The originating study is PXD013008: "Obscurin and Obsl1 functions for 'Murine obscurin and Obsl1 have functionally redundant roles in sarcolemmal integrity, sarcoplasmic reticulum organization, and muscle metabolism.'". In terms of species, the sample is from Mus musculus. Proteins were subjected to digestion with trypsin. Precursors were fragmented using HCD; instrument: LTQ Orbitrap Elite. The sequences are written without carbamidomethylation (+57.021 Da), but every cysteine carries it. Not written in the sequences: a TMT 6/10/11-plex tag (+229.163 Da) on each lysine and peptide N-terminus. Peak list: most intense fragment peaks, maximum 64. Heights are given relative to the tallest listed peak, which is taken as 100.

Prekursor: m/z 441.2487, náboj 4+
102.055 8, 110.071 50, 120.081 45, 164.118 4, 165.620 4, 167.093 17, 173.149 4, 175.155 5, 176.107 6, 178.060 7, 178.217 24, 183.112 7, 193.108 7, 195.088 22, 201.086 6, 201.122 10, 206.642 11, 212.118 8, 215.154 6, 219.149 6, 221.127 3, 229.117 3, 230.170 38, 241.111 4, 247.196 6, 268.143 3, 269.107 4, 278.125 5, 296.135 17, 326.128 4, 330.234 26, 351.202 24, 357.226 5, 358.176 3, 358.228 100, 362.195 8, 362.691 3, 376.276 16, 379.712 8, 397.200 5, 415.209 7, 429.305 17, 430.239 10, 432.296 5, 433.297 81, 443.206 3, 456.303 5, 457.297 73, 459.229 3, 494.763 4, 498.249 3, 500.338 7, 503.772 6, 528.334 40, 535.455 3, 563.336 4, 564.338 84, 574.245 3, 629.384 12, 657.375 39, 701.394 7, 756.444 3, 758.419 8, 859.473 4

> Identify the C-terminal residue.
Lysine (K).

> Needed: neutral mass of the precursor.
By the relation M = (m/z − 1.00728) × 4, M is 1760.966 Da.

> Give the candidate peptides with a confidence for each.
  QVAEVFTGHMGK, probability 99%

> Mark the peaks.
[(376.28, "y1"), (433.30, "y2"), (564.34, "y3"), (701.39, "y4"), (351.20, "y4++"), (758.42, "y5"), (379.71, "y5++"), (859.47, "y6"), (430.24, "y6++"), (503.77, "y7++"), (358.23, "b1"), (457.30, "b2"), (528.33, "b3"), (657.38, "b4"), (756.44, "b5"), (494.76, "y7-H2O++"), (330.23, "a1"), (429.31, "a2"), (500.34, "a3"), (629.38, "a4"), (167.09, "int GH-CO"), (195.09, "int GH"), (201.09, "int AE"), (201.12, "int EV-CO"), (229.12, "int EV"), (241.11, "int HM-CO"), (269.11, "int HM"), (278.13, "int TGH-H2O"), (296.14, "int TGH"), (326.13, "int GHM"), (443.21, "int FTGH"), (102.06, "imm. E"), (110.07, "imm. H"), (120.08, "imm. F"), (230.17, "whole tag")]

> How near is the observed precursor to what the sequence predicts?
The calculated value is m/z 441.2485, and the resulting error is +0.4 ppm.

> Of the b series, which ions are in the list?
b1, b2, b3, b4 and b5.

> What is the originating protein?
ATP synthase F(1) complex catalytic subunit beta, mitochondrial (Atp5f1b, P56480), residues 469 to 480.